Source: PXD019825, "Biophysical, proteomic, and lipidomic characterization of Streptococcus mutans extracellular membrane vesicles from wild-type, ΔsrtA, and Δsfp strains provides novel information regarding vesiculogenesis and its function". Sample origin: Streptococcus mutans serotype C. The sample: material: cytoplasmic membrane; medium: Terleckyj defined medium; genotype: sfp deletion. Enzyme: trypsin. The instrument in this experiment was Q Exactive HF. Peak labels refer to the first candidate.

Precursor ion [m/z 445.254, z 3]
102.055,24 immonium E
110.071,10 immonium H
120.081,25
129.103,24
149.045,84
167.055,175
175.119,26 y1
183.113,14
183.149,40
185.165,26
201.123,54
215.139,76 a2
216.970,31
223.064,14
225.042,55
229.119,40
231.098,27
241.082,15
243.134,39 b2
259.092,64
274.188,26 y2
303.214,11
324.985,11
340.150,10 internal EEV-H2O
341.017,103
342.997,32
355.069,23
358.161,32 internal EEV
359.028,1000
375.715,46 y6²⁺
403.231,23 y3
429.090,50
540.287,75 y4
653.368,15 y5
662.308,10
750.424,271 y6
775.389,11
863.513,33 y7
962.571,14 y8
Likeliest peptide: IEEVLPIHEVR (confidence 99%)
Mods: none | Bond coverage: 9 of 10 | From protein: Trk system potassium uptake protein TrkA (IGS65_000920, A0AAX1K2S7) | Location: 164-174 | Stretches of unproven order: I1-E2